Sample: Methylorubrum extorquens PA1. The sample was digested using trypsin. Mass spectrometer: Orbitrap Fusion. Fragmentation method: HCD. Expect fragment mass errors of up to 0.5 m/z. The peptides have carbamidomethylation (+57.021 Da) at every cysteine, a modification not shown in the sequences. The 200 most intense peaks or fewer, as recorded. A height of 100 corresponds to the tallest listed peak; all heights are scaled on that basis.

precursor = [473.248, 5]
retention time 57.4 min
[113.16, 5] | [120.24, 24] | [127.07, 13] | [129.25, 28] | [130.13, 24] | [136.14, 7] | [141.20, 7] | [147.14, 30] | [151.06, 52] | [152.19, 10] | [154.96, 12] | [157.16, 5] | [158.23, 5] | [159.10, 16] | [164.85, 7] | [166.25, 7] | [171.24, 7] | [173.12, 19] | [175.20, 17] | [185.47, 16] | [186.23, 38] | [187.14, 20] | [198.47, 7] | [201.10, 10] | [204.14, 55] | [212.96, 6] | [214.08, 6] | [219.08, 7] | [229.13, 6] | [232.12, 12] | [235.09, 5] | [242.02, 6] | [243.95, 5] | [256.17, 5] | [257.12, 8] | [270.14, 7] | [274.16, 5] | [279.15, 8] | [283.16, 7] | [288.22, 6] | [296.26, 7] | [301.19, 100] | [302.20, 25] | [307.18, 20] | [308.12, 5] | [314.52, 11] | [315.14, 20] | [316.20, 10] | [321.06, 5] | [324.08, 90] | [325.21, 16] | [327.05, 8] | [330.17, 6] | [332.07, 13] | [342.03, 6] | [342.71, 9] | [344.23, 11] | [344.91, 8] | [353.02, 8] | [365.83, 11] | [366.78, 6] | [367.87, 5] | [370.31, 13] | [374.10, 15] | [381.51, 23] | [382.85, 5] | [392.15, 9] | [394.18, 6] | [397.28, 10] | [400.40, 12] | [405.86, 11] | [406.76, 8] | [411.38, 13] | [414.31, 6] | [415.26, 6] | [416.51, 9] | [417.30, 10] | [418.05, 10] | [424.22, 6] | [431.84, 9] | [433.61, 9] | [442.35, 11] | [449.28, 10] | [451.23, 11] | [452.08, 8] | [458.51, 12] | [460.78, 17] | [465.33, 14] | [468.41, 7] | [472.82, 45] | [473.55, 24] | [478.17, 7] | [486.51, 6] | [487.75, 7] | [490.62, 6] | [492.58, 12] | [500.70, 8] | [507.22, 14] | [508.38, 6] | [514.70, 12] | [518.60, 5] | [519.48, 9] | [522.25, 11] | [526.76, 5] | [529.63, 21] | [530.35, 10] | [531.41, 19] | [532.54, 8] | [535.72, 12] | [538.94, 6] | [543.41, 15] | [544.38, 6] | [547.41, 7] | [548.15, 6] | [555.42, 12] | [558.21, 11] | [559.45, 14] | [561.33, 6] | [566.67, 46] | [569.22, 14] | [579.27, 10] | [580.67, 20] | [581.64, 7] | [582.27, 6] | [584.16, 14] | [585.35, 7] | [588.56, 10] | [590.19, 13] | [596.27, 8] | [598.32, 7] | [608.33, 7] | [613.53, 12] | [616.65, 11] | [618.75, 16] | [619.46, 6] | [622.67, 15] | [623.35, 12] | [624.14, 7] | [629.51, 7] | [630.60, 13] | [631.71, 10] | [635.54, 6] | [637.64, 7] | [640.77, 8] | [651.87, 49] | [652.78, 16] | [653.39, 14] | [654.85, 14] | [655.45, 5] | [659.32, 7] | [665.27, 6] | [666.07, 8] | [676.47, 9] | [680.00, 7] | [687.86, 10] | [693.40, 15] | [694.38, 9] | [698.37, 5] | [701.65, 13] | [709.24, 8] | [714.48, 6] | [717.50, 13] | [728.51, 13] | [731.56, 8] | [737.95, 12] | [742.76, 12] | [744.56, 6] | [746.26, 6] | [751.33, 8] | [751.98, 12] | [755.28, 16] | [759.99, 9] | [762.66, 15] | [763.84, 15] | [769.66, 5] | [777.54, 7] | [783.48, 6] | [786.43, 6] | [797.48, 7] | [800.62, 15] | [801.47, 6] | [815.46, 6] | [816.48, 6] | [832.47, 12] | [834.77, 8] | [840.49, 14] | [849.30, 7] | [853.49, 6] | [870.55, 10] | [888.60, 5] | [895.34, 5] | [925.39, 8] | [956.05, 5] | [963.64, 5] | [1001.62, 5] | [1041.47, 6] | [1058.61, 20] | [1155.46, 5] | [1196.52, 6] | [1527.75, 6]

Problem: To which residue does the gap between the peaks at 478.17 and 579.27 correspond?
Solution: The observed gap, 101.10, agrees with the residue mass of threonine (T), 101.05.

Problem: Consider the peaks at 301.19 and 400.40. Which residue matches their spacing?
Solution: Observed 99.21, residue mass 99.07, matched to valine (V).

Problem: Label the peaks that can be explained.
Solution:
120.24 imm(F)
147.14 y1
151.06 y3++
159.10 imm(W)
186.23 y2-H2O
204.14 y2
301.19 y3
324.08 b2
400.40 y4
478.17 b4
519.48 b10++
579.27 b5
693.40 b6
694.38 b6 isotope
731.56 y7
759.99 b14++
816.48 b15++
849.30 b8
925.39 b17++

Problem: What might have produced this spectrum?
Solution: WHPGTNVGMGKDHTLFALVPGK (very strong, 99%)

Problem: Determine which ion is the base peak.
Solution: m/z 301.19 is labelled y3, which refers to the last 3 residues (PGK), charge 1+.

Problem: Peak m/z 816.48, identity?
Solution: The m/z 816.48 peak is b15++, meaning the first 15 residues (WHPGTNVGMGKDHTL), charge 2+.

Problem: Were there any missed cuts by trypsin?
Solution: 1 in total, after K11.

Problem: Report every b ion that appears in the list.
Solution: b2, b4, b5, b6, b8, b10, b14, b15 and b17.